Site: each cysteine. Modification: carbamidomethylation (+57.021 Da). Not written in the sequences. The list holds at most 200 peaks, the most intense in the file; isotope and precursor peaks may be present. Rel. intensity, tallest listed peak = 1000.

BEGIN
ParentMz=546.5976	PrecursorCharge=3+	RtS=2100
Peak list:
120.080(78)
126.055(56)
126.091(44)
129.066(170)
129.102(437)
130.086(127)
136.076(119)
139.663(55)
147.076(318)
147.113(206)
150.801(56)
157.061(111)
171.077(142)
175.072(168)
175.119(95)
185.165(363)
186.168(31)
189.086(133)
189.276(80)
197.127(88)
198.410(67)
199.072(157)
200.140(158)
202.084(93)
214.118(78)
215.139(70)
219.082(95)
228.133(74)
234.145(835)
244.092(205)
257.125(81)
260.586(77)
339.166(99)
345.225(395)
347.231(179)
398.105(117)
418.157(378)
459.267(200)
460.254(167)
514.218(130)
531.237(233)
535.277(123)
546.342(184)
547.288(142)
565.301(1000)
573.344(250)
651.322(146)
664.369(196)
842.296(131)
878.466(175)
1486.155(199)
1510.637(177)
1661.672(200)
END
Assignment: SSENIQSNNVSMISK
ID confidence: 99%
Not ruled out: nothing close
Formula: C65H112N20O27S
Intensity explained: 54%
Cleavages seen: 8 of 14
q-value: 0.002
Protein: Nucleoside transporter 4 (PF3D7_0103200, Q8I2A8)
Location: 231-245
Species: Plasmodium falciparum
Measured neutral mass: 1636.771 Da
Residues whose order the peaks leave open: E3-N4, Q6-N9, S11-M12
Fragment ions: y1-H2O at 129.102, y1-NH3 at 130.086, a2 at 147.076, y1 at 147.113, b2-H2O at 157.061, b2 at 175.072, internal NI-CO at 200.140, internal SN at 202.084, internal NV at 214.118, internal SM at 219.082, internal NI at 228.133, y2 at 234.145, internal EN at 244.092, y3 at 347.231, b4 at 418.157, y4-H2O at 460.254, b5-NH3 at 514.218, b5 at 531.237, y5 at 565.301, y6 at 664.369

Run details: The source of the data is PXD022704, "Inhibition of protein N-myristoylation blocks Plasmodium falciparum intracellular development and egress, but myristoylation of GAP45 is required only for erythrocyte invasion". Sample: Plasmodium falciparum 3D7. Sample details: strain: 3D7; material: schizont-stage parasites (saponin-lysed infected erythrocytes); treatment: vehicle (DMSO); time: 11 hours labelling, 34 to 45 hours post-invasion; medium: RPMI 1640 with Albumax II; extract: YnMyr-labelled proteins, neutravidin enriched. Enzyme used for proteolysis: trypsin. Spectra from Q Exactive.